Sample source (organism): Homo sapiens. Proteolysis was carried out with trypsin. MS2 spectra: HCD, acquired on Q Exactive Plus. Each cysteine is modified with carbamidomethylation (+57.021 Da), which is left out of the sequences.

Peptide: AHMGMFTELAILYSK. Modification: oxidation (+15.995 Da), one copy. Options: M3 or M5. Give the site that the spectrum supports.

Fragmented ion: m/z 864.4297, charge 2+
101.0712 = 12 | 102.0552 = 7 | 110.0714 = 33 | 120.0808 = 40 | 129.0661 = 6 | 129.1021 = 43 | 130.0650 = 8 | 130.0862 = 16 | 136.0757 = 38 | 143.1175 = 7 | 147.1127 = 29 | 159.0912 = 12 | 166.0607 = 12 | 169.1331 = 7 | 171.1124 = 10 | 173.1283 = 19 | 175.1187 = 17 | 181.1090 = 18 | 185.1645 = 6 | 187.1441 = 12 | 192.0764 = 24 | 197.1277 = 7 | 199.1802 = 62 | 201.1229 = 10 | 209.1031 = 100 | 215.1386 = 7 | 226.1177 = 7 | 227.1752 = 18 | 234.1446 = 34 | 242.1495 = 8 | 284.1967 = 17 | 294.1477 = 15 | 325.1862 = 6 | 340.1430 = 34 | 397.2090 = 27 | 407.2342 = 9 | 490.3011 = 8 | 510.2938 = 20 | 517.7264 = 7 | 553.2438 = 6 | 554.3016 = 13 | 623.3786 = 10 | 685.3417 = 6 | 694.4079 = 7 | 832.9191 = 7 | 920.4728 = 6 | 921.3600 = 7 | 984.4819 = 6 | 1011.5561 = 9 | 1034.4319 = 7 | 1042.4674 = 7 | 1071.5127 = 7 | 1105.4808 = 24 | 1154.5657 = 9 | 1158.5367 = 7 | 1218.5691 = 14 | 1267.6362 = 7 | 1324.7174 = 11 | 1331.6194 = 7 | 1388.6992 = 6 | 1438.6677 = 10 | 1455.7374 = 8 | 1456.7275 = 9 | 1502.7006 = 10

Modified at M5: AHMGM[+15.9949]FTELAILYSK. When tested against b3+ at 340.1430 and y12+ at 1388.6992, the placement at M5 holds and the placement at M3 does not.

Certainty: 99%
Interpreted peaks: imm E at 102.0552; imm H at 110.0714; imm F at 120.0808; y1-H2O+ at 129.1021; y1-NH3+ at 130.0862; imm Y at 136.0757; y1+ at 147.1127; a2+ at 181.1090; internal IL-CO at 199.1802; b2+ at 209.1031; internal IL at 227.1752; y2+ at 234.1446; b3+ at 340.1430; y3+ at 397.2090; y4+ at 510.2938; b9++ at 517.7264; b10++ at 553.2438; y5+ at 623.3786; y6+ at 694.4079; b8+ at 921.3600; b9+ at 1034.4319; b10+ at 1105.4808; b11-CH4SO+ at 1154.5657; b11+ at 1218.5691; y12-CH4SO+ at 1324.7174; y12+ at 1388.6992